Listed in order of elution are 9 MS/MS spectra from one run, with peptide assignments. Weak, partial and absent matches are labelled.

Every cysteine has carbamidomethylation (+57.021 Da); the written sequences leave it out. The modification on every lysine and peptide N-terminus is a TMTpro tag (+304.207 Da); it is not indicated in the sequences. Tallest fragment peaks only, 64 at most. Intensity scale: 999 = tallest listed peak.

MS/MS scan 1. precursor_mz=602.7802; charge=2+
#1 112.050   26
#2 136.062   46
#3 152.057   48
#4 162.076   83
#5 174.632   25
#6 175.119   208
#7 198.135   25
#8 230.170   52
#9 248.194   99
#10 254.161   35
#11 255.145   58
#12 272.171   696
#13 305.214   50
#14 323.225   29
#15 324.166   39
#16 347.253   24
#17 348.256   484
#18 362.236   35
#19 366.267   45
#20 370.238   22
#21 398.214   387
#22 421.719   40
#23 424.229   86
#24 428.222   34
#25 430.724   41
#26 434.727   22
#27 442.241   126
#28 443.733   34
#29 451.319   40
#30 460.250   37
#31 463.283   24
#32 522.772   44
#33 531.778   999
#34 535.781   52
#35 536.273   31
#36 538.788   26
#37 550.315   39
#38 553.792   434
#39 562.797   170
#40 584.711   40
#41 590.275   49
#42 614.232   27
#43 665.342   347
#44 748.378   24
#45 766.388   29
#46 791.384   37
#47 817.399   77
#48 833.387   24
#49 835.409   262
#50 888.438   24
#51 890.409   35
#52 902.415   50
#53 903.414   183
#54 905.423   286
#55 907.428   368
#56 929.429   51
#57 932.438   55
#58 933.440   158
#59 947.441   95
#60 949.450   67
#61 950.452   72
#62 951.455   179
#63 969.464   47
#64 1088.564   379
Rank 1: GTSDTS[Phospho]PR (confidence 99%)
Mods: phosphorylation on S6 | Molecular formula: C39[13C]7H79N12[15N]2O21P | Intensity explained: 31% | Bonds covered: 7 of 7 | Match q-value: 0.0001 | Protein: FH2 domain-containing protein 1 (Fhdc1, Q3ULZ2) | Taxon: Mus musculus
Fragment matches:
| m/z | ion |
|---|---|
| 175.12 | y1 |
| 254.16 | y2-H2O |
| 255.15 | y2-NH3 |
| 272.17 | y2 |
| 305.21 | intact tag |
| 362.24 | b1 |
| 442.24 | y4-H3PO4 |
| 463.28 | b2 |
| 550.32 | b3 |
| 553.79 | parent-H3PO4++ |
| 665.34 | b4 |
| 748.38 | b5-H2O |
| 766.39 | b5 |
| 835.41 | b6-H3PO4 |

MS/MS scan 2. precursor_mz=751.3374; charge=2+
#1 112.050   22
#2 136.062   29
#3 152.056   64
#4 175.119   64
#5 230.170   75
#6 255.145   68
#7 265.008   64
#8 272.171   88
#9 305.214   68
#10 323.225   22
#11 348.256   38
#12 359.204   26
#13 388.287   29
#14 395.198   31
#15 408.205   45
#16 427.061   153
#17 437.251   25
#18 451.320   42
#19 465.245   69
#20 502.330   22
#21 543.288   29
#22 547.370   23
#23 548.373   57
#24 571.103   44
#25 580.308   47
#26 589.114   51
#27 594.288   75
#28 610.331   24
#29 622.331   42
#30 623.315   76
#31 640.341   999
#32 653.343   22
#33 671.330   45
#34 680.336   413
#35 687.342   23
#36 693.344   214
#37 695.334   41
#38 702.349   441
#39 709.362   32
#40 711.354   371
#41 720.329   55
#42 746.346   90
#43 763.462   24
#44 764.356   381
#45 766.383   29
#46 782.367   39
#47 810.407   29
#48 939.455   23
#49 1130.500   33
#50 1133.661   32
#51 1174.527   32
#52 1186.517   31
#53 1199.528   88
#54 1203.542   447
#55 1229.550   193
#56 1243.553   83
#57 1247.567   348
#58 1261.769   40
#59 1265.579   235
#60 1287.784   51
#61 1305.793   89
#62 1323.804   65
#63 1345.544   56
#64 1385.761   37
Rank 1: CETS[Phospho]PPSSPR (confidence 99%)
Mods: phosphorylation on S4 | Molecular formula: C52[13C]7H98N15[15N]2O24PS | Intensity explained: 39% | Bonds covered: 8 of 9 | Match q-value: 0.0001
Fragment matches:
| m/z | ion |
|---|---|
| 175.12 | y1 |
| 255.15 | y2-NH3 |
| 272.17 | y2 |
| 305.21 | intact tag |
| 359.20 | y3 |
| 437.25 | a1 |
| 465.25 | b1 |
| 543.29 | y5 |
| 594.29 | b2 |
| 622.33 | y6-H2O |
| 623.32 | y6-NH3 |
| 640.34 | y6 |
| 695.33 | b3 |
| 702.35 | parent-H3PO4++ |
| 709.36 | y7-H3PO4 |
| 764.36 | b4-H3PO4 |
| 810.41 | y8-H3PO4 |
| 939.46 | y9-H3PO4 |

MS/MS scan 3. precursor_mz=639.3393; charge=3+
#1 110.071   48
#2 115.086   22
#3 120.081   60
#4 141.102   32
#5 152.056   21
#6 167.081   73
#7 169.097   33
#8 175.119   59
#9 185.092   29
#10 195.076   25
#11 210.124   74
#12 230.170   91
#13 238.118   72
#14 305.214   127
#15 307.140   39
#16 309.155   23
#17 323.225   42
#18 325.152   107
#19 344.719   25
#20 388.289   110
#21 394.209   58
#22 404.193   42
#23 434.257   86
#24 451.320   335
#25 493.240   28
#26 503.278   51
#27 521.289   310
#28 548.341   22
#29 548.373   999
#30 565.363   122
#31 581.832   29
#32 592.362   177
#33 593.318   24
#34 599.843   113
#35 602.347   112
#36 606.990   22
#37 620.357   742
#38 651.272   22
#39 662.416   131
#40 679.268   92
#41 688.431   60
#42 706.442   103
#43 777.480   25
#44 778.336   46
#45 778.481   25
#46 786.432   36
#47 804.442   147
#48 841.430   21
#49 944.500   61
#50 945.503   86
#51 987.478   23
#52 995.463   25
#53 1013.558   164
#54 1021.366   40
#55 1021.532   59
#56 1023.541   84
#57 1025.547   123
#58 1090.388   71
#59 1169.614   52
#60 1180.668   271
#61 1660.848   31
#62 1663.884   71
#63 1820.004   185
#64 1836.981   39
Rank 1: ESVPSAS[Phospho]PAGTPK (confidence 98%)
Mods: phosphorylation on S7 | Molecular formula: C68[13C]14H137N16[15N]4O29P | Intensity explained: 58% | Bonds covered: 8 of 12 | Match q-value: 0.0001 | Protein: Vacuolar protein sorting 13D (Vps13d, B1ART2) | Taxon: Mus musculus
Fragment matches:
| m/z | ion |
|---|---|
| 141.10 | PA-CO internal |
| 167.08 | PS-H2O internal |
| 169.10 | PA internal |
| 185.09 | PS internal |
| 305.21 | intact tag |
| 344.72 | y4-H2O++ |
| 434.26 | b1 |
| 451.32 | y1 |
| 503.28 | b2-H2O |
| 521.29 | b2 |
| 548.37 | y2 |
| 592.36 | a3 |
| 599.84 | y10-H3PO4++ |
| 602.35 | b3-H2O |
| 620.36 | b3 |
| 688.43 | y4-H2O |
| 706.44 | y4 |
| 777.48 | y5 |
| 778.48 | y5 M+1 |
| 786.43 | b5-H2O |
| 804.44 | b5 |
| 944.50 | b7-H3PO4 |
| 1169.61 | b10-H3PO4 |

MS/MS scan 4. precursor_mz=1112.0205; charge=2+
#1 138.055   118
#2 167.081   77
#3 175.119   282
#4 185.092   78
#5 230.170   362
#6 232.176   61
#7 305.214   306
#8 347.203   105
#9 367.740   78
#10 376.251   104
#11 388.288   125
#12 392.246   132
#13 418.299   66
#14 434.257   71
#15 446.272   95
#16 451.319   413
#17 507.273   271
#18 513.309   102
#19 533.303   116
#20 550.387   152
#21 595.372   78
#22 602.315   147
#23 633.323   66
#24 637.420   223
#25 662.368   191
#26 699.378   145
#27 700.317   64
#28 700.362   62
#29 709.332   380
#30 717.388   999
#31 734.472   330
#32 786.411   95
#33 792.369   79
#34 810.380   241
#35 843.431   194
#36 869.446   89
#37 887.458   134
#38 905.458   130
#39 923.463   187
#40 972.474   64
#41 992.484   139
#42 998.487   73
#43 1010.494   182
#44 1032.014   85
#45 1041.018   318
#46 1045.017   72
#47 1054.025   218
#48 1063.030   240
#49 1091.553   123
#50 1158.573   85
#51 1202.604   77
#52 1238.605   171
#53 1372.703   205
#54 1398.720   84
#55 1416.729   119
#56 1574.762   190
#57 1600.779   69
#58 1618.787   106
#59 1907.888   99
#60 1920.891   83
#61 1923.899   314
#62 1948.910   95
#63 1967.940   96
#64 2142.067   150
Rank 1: SDSDTLSVETS[Phospho]PSSVATR (confidence 98%)
Mods: phosphorylation on S11 | Molecular formula: C81[13C]7H149N22[15N]2O40P | Intensity explained: 49% | Bonds covered: 12 of 17 | Protein: DNA (cytosine-5)-methyltransferase 1 (Dnmt1, P13864) | Taxon: Mus musculus
Fragment matches:
| m/z | ion |
|---|---|
| 167.08 | PS-H2O internal |
| 175.12 | y1 |
| 185.09 | PS internal |
| 305.21 | intact tag |
| 347.20 | y3 |
| 392.25 | b1 |
| 446.27 | y4 |
| 507.27 | b2 |
| 533.30 | y5 |
| 699.38 | y7-H2O |
| 700.36 | y7-NH3 |
| 709.33 | b4 |
| 717.39 | y7 |
| 786.41 | y8-H3PO4 |
| 792.37 | b5-H2O |
| 810.38 | b5 |
| 887.46 | y9-H3PO4 |
| 905.46 | b6-H2O |
| 923.46 | b6 |
| 992.48 | b7-H2O |
| 1010.49 | b7 |
| 1063.03 | parent-H3PO4++ |
| 1091.55 | b8-H2O |
| 1202.60 | y12-H3PO4 |
| 1238.61 | b9 |
| 1416.73 | y14-H3PO4 |
| 1618.79 | y16-H3PO4 |

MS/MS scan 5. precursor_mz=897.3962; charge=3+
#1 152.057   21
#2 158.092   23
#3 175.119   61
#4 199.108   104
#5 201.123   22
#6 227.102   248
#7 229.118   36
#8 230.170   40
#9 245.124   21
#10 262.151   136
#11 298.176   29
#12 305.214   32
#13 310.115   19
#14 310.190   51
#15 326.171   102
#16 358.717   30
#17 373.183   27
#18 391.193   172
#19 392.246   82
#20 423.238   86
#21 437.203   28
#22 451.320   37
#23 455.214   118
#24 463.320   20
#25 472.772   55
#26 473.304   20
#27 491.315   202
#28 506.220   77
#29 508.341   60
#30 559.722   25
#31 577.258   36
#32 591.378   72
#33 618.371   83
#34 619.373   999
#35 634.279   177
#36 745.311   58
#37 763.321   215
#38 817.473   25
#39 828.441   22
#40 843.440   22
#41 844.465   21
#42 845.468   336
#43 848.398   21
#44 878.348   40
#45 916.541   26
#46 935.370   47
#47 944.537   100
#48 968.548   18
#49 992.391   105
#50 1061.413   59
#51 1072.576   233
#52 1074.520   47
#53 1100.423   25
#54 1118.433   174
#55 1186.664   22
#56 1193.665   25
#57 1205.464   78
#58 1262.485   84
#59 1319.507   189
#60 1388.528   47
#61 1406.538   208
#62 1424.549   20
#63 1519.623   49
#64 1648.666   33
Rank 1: SVQPEVELSGGSGS[Phospho]GGDEGADESR (confidence 98%)
Mods: phosphorylation on S14 | Molecular formula: C98[13C]7H170N29[15N]2O49P | Intensity explained: 82% | Bonds covered: 16 of 23 | Protein: Neuron navigator 1 (Nav1, Q8CH77) | Taxon: Mus musculus
Fragment matches:
| m/z | ion |
|---|---|
| 158.09 | y1-NH3 |
| 175.12 | y1 |
| 199.11 | PE-CO internal |
| 201.12 | LS internal |
| 227.10 | PE internal |
| 229.12 | EV internal |
| 245.12 | y2-NH3 |
| 262.15 | y2 |
| 305.21 | intact tag |
| 326.17 | PEV internal |
| 373.18 | y3-H2O |
| 391.19 | y3 |
| 392.25 | b1 |
| 455.21 | PEVE internal |
| 463.32 | a2 |
| 473.30 | b2-H2O |
| 491.32 | b2 |
| 506.22 | y4 |
| 559.72 | y12-H3PO4++ |
| 577.26 | y5 |
| 591.38 | a3 |
| 619.37 | b3 |
| 634.28 | y6 |
| 745.31 | y7-H2O |
| 763.32 | y7 |
| 817.47 | a5 |
| 828.44 | b5-NH3 |
| 845.47 | b5 |
| 878.35 | y8 |
| 916.54 | a6 |
| 935.37 | y9 |
| 944.54 | b6 |
| 992.39 | y10 |
| 1061.41 | y11-H3PO4 |
| 1118.43 | y12-H3PO4 |
| 1186.66 | b8 |
| 1205.46 | y13-H3PO4 |
| 1262.49 | y14-H3PO4 |
| 1319.51 | y15-H3PO4 |
| 1406.54 | y16-H3PO4 |
| 1519.62 | y17-H3PO4 |
| 1648.67 | y18-H3PO4 |

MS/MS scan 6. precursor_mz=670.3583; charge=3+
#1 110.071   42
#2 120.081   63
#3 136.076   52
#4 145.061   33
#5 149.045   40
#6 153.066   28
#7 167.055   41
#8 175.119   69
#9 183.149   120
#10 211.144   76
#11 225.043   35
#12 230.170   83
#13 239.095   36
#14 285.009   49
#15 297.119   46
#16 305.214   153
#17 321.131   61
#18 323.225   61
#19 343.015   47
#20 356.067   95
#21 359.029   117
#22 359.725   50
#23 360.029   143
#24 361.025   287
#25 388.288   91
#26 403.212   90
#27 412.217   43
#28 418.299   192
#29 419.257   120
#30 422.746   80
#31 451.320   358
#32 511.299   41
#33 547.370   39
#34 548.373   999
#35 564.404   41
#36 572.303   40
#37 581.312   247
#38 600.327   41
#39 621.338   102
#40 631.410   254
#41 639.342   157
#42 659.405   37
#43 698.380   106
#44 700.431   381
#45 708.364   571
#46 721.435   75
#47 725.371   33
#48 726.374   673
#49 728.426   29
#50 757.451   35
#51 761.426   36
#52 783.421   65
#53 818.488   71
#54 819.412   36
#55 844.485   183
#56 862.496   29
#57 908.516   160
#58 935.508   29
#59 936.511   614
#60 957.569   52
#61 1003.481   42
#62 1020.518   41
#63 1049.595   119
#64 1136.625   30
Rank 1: NYGSPLISGST[Phospho]PK (confidence 90%) / NYGSPLISGS[Phospho]TPK (confidence 5%)
Same sequence; the site is what is uncertain.
Mods: phosphorylation on T11 | Molecular formula: C74[13C]14H144N17[15N]4O29P | Intensity explained: 58% | Bonds covered: 8 of 12 | Protein: Mediator of RNA polymerase II transcription subunit 1 (Med1, Q925J9) | Taxon: Mus musculus
Fragment matches (first sequence):
| m/z | ion |
|---|---|
| 136.08 | imm Y |
| 145.06 | GS internal |
| 183.15 | PL-CO internal |
| 211.14 | PL internal |
| 305.21 | intact tag |
| 359.73 | y4-H3PO4++ |
| 419.26 | b1 |
| 451.32 | y1 |
| 548.37 | y2 |
| 621.34 | b3-H2O |
| 631.41 | y3-H3PO4 |
| 639.34 | b3 |
| 698.38 | a4 |
| 708.36 | b4-H2O |
| 726.37 | b4 |
| 862.50 | y6-H3PO4 |
| 908.52 | a6 |
| 936.51 | b6 |
| 1049.60 | b7 |
| 1136.63 | b8 |

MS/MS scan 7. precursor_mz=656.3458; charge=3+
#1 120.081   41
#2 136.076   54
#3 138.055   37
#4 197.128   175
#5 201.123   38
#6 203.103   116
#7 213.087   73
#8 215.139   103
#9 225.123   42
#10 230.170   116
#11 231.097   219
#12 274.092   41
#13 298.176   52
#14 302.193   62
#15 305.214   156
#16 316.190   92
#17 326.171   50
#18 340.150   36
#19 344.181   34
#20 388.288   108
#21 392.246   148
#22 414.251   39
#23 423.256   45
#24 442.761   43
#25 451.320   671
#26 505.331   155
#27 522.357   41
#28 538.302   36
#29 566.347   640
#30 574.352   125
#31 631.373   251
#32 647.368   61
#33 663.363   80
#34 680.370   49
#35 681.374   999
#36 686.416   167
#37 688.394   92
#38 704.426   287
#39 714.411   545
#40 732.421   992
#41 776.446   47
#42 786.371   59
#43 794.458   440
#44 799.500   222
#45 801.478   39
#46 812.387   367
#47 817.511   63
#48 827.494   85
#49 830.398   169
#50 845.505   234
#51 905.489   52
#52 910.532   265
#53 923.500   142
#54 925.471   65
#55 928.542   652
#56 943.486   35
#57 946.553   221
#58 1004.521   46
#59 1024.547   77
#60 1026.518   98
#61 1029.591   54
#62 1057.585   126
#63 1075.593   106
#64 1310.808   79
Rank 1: SLS[Phospho]GTLTELDDK (confidence 99%)
Mods: phosphorylation on S3 | Molecular formula: C69[13C]14H142N15[15N]4O32P | Intensity explained: 65% | Bonds covered: 9 of 11 | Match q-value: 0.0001 | Protein: Dystonin (Dst, Q91ZU6) | Taxon: Mus musculus
Fragment matches:
| m/z | ion |
|---|---|
| 197.13 | TL-H2O internal |
| 203.10 | TE-CO internal |
| 213.09 | TE-H2O internal |
| 215.14 | TL internal |
| 231.10 | TE internal |
| 305.21 | intact tag |
| 326.17 | LTE-H2O internal |
| 344.18 | LTE internal |
| 392.25 | b1 |
| 451.32 | y1 |
| 505.33 | b2 |
| 566.35 | y2 |
| 574.35 | b3-H3PO4 |
| 631.37 | b4-H3PO4 |
| 663.36 | y3-H2O |
| 681.37 | y3 |
| 732.42 | b5-H3PO4 |
| 776.45 | y4-H2O |
| 794.46 | y4 |
| 812.39 | b5-H2O |
| 830.40 | b5 |
| 845.51 | b6-H3PO4 |
| 905.49 | y5-H2O |
| 923.50 | y5 |
| 925.47 | b6-H2O |
| 943.49 | b6 |
| 946.55 | b7-H3PO4 |
| 1024.55 | y6 |
| 1026.52 | b7-H2O |
| 1075.59 | b8-H3PO4 |

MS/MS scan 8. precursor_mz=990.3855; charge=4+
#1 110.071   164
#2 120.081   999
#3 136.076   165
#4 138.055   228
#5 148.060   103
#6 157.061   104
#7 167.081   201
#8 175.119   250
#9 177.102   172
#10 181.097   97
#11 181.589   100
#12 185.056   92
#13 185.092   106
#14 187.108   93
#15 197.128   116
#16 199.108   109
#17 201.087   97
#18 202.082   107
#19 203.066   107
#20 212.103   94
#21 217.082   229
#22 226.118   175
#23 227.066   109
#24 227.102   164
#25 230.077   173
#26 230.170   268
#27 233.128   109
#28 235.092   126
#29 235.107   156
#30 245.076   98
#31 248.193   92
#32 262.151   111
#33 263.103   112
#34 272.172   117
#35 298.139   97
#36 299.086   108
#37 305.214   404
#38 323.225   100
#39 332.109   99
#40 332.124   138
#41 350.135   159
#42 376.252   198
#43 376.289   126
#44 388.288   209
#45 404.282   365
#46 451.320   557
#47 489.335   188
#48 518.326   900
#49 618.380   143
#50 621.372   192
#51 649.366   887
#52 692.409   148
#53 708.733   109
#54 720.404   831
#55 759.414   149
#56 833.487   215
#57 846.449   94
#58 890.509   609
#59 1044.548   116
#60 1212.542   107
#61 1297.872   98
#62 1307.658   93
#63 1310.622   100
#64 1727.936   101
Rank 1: VNMALGFS[Phospho]DFDLSEGDDDDHDGDDAENDVDNSE (confidence 65%) / VNMALGFSDFDLS[Phospho]EGDDDDHDGDDAENDVDNSE (confidence 20%)
Same sequence; the site is what is uncertain.
Protein: Isoform ZAKbeta of Mitogen-activated protein kinase kinase kinase 20 (Map3k20, Q9ESL4-2) | Taxon: Mus musculus
Fragment matches (first sequence):
| m/z | ion |
|---|---|
| 110.07 | imm H |
| 120.08 | imm F |
| 148.06 | y1 |
| 201.09 | AE internal |
| 202.08 | NS internal |
| 217.08 | y2-H2O |
| 230.08 | ND internal |
| 235.09 | y2 |
| 235.11 | DF-CO internal |
| 263.10 | DF internal |
| 305.21 | intact tag |
| 332.11 | y3-NH3 |
| 376.29 | a1 |
| 404.28 | b1 |
| 518.33 | b2 |
| 621.37 | a3 |
| 649.37 | b3 |
| 692.41 | a4 |
| 720.40 | b4 |
| 833.49 | b5 |
| 890.51 | b6 |

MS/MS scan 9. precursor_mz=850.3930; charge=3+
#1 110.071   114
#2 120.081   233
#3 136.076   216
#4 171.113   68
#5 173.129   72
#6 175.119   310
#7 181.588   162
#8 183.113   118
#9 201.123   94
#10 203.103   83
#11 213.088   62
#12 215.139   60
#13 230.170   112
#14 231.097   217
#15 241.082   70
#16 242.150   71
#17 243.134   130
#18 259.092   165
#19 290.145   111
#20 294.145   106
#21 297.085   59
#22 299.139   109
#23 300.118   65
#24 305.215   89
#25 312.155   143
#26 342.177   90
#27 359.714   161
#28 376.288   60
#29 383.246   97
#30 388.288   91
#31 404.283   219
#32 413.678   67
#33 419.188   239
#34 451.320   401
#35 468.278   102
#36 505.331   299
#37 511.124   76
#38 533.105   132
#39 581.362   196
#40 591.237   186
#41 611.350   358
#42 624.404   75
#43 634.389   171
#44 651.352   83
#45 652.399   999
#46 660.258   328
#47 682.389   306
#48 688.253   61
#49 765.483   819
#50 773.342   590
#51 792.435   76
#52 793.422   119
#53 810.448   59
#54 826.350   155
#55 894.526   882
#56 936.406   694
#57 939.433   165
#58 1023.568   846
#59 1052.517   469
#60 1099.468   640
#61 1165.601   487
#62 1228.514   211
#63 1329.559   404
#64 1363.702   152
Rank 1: VTFLEEVTEYYIS[Phospho]GDEDR (confidence 99%)
Mods: phosphorylation on S13 | Molecular formula: C104[13C]7H167N22[15N]2O42P | Intensity explained: 66% | Bonds covered: 10 of 17 | Protein: Protein phosphatase 1 regulatory subunit 15B (Ppp1r15b, Q8BFW3) | Taxon: Mus musculus
Fragment matches:
| m/z | ion |
|---|---|
| 120.08 | imm F |
| 136.08 | imm Y |
| 173.13 | VT-CO internal |
| 175.12 | y1 |
| 183.11 | VT-H2O internal |
| 201.12 | VT internal |
| 203.10 | TE-CO internal |
| 213.09 | TE-H2O internal |
| 215.14 | LE-CO internal |
| 231.10 | TE internal |
| 241.08 | EE-H2O internal |
| 243.13 | LE internal |
| 259.09 | EE internal |
| 290.15 | y2 |
| 305.22 | intact tag |
| 376.29 | a1 |
| 404.28 | b1 |
| 419.19 | y3 |
| 505.33 | b2 |
| 591.24 | y5 |
| 624.40 | a3 |
| 634.39 | b3-H2O |
| 652.40 | b3 |
| 660.26 | y6-H3PO4 |
| 765.48 | b4 |
| 773.34 | y7-H3PO4 |
| 894.53 | b5 |
| 936.41 | y8-H3PO4 |
| 1023.57 | b6 |
| 1099.47 | y9-H3PO4 |
| 1228.51 | y10-H3PO4 |
| 1329.56 | y11-H3PO4 |

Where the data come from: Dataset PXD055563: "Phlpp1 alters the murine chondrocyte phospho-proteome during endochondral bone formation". The material is from Mus musculus. Experimental condition: material: chondrocytes; extract: phosphopeptide enriched (Fe-NTA); fraction: 05. enzyme=trypsin. MS/MS acquired on Orbitrap Fusion Lumos.